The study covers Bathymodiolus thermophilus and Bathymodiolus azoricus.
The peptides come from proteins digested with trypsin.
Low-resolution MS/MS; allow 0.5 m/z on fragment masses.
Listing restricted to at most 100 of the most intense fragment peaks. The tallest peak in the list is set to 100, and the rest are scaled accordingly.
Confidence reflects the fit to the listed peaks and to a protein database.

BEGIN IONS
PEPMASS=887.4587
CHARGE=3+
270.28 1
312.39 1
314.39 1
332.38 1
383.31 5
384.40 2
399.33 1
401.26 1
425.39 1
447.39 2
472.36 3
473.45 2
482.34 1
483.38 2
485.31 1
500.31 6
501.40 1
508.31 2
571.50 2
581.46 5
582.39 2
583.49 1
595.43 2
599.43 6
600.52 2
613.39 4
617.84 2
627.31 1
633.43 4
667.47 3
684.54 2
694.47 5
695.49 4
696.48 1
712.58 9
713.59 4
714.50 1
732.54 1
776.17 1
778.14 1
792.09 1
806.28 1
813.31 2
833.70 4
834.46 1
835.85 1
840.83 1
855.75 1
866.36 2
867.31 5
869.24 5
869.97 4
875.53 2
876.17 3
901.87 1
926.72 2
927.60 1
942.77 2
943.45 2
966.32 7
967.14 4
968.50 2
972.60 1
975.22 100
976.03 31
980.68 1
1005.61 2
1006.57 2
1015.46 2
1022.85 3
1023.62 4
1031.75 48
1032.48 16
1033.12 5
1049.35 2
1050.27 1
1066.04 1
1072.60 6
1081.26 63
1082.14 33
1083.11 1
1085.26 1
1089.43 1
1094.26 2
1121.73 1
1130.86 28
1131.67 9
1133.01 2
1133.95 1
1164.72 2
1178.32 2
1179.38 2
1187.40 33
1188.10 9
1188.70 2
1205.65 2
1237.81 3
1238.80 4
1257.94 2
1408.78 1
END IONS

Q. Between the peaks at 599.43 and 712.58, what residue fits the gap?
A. Gap 113.15: leucine or isoleucine (L/I), residue mass 113.08.

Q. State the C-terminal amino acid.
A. K = lysine.

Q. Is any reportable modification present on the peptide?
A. Yes. Modification(s): oxidation on M17.

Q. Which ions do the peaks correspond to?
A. y19²⁺ 975.22, y21²⁺ 1081.26, y20²⁺ 1031.75, y23²⁺ 1187.40, y22²⁺ 1130.86, b6 712.58, b5 599.43, b4 500.31, b6-H2O 694.47, b3-H2O 383.31, b5-H2O 581.46, y17²⁺ 869.24, b6 M+1 713.59, y6 633.43, b11 1238.80, y24²⁺ 1237.81, a4 472.36, a6 684.54, b5-H2O M+1 582.39, b5 M+1 600.52, b4 M+1 501.40

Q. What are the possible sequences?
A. {"WTLVVIPDADKGLGTNM[Oxidation]TVSVDANK": "very strong"}

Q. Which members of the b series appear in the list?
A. b4, b5, b6 and b11.

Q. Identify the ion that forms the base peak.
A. The m/z 975.22 peak is y19²⁺, meaning the last 19 residues (PDADKGLGTNMTVSVDANK), charge 2+.